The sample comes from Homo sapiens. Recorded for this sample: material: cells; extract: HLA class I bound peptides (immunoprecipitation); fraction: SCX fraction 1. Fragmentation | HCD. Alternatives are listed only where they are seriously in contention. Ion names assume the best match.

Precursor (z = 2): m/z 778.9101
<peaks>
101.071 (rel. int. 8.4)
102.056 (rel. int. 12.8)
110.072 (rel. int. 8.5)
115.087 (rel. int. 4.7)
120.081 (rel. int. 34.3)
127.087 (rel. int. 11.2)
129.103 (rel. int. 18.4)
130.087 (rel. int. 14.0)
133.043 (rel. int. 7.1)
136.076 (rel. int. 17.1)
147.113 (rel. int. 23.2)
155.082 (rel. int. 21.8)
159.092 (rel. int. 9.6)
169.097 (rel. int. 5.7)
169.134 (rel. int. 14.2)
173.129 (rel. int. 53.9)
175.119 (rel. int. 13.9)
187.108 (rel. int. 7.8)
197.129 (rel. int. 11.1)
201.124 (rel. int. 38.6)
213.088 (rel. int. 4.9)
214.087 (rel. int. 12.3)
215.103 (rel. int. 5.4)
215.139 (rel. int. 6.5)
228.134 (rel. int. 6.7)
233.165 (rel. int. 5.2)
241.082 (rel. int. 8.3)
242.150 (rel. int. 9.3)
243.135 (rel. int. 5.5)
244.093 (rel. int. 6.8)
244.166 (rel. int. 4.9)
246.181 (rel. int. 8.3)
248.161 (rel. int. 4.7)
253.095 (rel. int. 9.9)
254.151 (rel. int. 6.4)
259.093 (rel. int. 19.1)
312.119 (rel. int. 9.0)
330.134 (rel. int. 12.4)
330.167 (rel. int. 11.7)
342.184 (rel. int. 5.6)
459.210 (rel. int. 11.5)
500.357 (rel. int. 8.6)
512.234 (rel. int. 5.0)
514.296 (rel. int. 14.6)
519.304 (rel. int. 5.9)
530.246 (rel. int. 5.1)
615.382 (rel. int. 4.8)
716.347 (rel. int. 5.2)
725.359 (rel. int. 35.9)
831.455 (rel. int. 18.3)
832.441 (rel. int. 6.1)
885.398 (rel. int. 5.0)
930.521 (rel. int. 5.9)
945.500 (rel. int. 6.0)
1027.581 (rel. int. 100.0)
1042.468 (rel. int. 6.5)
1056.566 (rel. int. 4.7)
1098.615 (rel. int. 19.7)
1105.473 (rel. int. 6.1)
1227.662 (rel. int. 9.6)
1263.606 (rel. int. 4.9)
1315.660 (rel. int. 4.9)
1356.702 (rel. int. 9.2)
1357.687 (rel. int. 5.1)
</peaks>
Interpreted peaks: 102.056 (immonium E); 169.097 (int. AP); 169.134 (int. PV-CO); 173.129 (a2); 175.119 (y1); 187.108 (int. VS); 197.129 (int. PV); 201.124 (b2); 215.139 (int. IQ(deam)-CO); 241.082 (int. Q(deam)E-H2O); 243.135 (int. IQ(deam)); 259.093 (int. Q(deam)E); 330.167 (b3); 459.210 (b4); 500.357 (y4); 512.234 (b5-H2O); 514.296 (y9 2+); 530.246 (b5); 615.382 (y5); 831.455 (y7); 930.521 (y8); 1027.581 (y9); 1098.615 (y10); 1227.662 (y11); 1356.702 (y12)
Leading candidate: SIQ(deam)EAPVSEDLVIR [very high, 99%]
Modified residues: deamidation on Q3 | Share of listed intensity explained: 52% | Protein: Torsin-1A-interacting protein 1 (TOR1AIP1, Q5JTV8) | Location: 179-192 | Taxon: Homo sapiens | Neutral mass: 1555.806 Da | Order taken from the database: S1-I2, S8-E9, L11-I13